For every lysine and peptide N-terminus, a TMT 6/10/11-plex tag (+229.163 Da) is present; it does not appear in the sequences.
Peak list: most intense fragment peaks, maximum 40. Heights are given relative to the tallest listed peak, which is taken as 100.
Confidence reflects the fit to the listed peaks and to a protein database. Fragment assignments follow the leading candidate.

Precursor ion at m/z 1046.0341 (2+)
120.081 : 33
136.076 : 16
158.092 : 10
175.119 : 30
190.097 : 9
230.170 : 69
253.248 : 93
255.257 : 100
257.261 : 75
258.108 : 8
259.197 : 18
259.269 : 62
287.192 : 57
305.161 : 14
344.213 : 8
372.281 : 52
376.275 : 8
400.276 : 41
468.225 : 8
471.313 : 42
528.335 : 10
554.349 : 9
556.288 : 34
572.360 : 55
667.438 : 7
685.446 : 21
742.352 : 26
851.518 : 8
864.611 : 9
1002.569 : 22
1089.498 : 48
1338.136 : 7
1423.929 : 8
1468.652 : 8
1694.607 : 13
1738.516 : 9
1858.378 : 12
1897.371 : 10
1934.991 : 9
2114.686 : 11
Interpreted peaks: 120.081 [imm(F)], 136.076 [imm(Y)], 158.092 [y1-NH3], 175.119 [y1], 230.170 [intact tag], 258.108 [internal GEA], 259.197 [a1], 287.192 [b1], 305.161 [y2-NH3], 372.281 [a2], 400.276 [b2], 468.225 [y3-NH3], 471.313 [b3], 554.349 [b4-H2O], 556.288 [y4], 572.360 [b4], 667.438 [b5-H2O], 685.446 [b5], 742.352 [y6], 1002.569 [b8], 1089.498 [y9]
Call: GIATITTDAFEGEAYFR (confidence 0.99)
PTMs: only the fixed ones
Molecular formula: C92[13C]4H144N21[15N]O30
Calculated monoisotopic mass: 2090.0523 Da
Explained intensity: 57%
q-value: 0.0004
Precursor neutral mass: 2090.054 Da

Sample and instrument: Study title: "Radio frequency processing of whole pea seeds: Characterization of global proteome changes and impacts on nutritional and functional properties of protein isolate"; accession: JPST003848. Taxon: Lathyrus oleraceus subsp. oleraceus. Conditions of this sample: material: seed protein isolate. Enzymatic digestion was performed using trypsin. Analysis was carried out on Q Exactive.